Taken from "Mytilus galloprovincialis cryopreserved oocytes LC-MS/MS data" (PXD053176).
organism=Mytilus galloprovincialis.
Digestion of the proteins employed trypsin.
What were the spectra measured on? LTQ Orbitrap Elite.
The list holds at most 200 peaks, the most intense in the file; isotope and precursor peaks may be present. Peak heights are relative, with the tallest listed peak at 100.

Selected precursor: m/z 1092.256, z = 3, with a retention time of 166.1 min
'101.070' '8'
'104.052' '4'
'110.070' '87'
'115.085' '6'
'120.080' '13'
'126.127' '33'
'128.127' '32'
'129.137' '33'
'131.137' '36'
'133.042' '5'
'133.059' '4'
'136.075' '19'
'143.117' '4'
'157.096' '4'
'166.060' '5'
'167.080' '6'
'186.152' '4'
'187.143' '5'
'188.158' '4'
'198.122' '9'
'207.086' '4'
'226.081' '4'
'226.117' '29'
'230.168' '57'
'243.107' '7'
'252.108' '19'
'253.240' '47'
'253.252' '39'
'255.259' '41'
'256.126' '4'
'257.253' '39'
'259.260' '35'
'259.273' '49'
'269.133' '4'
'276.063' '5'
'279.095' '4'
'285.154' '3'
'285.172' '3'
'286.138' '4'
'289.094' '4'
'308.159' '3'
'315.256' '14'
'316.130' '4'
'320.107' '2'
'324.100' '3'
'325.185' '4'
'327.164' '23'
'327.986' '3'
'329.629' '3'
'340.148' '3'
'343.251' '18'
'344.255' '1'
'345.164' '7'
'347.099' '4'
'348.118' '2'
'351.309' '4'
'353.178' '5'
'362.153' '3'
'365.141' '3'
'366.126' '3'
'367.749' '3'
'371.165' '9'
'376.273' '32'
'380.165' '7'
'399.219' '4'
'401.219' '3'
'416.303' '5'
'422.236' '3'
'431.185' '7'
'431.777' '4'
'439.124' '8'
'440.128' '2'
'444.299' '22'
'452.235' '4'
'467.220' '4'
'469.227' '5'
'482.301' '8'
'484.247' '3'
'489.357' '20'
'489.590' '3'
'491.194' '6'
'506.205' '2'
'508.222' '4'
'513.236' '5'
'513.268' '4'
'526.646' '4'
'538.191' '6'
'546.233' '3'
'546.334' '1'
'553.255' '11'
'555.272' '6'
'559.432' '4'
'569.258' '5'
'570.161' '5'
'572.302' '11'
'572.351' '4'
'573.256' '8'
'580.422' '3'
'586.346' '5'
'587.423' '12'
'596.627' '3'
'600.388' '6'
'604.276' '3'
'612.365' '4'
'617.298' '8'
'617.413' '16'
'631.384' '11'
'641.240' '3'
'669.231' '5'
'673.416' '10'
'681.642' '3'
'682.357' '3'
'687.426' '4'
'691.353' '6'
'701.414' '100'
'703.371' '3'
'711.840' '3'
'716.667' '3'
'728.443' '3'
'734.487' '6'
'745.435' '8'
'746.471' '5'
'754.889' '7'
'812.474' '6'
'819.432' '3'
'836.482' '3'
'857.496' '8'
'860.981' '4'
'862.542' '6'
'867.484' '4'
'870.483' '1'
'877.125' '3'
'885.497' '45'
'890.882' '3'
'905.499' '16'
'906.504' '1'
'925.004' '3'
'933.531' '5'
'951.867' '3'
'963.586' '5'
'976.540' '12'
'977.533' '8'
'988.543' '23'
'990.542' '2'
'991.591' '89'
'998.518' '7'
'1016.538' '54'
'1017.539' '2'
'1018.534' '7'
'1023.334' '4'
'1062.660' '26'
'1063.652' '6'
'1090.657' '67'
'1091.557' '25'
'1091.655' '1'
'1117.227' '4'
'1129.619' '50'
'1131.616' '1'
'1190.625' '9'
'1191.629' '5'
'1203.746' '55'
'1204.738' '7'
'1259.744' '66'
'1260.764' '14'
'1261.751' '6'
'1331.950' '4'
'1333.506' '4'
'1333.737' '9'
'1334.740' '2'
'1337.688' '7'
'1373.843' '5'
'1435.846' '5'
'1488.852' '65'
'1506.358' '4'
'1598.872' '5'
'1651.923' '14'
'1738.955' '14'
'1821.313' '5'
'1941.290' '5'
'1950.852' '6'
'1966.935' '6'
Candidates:
  [TMT6plex]-K[TMT6plex]FQEVIGIDYSQAFVDAC[Carbamidomethyl]QQLK[TMT6plex] | 99%
Formula: C140[13C]12H239N32[15N]3O42S | Intensity explained: 32% | Measured neutral mass: 3273.746 Da
Fragment assignments: 376.273 is y1+ | 489.357 is y2+ | 617.413 is y3+ | 905.499 is y5+ | 976.540 is y6+ | 1190.625 is y8+ | 1337.688 is y9+ | 587.423 is b1+ | 734.487 is b2+ | 367.749 is b2++ | 862.542 is b3+ | 431.777 is b3++ | 991.591 is b4+ | 1203.746 is b6+ | 1260.764 is b7+ | 1373.843 is b8+ | 687.426 is b8++ | 1488.852 is b9+ | 1651.923 is b10+ | 1738.955 is b11+ | 600.388 is y3-NH3+ | 728.443 is y4-NH3+ | 860.981 is b11-H2O++ | 925.004 is b12-H2O++ | 559.432 is a1+ | 286.138 is internal GID | 347.099 is internal DAC[Carbamidomethyl] | 348.118 is internal DYS-H2O | 366.126 is internal DYS | 399.219 is internal EVIG | 101.070 is immonium Q | 120.080 is immonium F | 133.042 is immonium C(cam) | 136.075 is immonium Y | 230.168 is intact tag | 126.127 is reporter | 128.127 is reporter | 129.137 is reporter | 131.137 is reporter | 906.504 is y5+ M+1 | 1191.629 is y8+ M+1